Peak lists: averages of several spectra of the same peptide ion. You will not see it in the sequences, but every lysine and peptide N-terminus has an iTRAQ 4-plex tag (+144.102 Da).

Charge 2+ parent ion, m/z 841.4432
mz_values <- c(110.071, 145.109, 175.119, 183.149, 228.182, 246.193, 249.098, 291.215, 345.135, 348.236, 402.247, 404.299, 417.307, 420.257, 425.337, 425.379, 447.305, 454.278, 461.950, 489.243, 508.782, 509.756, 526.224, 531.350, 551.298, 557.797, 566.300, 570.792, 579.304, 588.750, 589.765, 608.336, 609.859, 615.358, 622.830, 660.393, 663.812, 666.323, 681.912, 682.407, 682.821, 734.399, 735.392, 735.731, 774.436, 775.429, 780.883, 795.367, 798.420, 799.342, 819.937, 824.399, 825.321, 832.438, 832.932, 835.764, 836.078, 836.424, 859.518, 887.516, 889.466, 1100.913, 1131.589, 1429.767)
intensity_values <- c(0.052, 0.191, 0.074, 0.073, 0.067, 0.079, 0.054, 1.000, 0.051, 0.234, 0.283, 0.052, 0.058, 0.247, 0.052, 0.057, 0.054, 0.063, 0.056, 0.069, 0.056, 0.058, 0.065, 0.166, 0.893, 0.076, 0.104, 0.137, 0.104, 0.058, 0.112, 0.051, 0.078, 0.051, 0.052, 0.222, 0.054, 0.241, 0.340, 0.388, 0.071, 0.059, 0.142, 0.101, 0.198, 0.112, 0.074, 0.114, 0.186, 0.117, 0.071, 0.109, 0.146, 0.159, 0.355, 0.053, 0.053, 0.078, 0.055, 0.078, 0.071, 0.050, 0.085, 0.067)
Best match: KNENIEDMEK
Confidence in the match: very strong
Modifications: only the fixed ones
Matched intensity: 53%
Bond coverage: 9 of 9
Order not fixed by the main ion series: none
Annotation: 145.109 (intact tag) | 291.215 (y1) | 402.247 (y2-H2O) | 417.307 (b1) | 420.257 (y2) | 508.782 (b6(2+)) | 531.350 (b2) | 551.298 (y3) | 566.300 (b7(2+)) | 660.393 (b3) | 666.323 (y4) | 774.436 (b4) | 775.429 (b4 M+1) | 795.367 (y5) | 832.438 (precursor-H2O(2+)) | 832.932 (precursor-NH3(2+)) | 859.518 (a5) | 887.516 (b5) | 1131.589 (b7)

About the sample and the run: organism=Plasmodium falciparum. Fragmentation technique: HCD.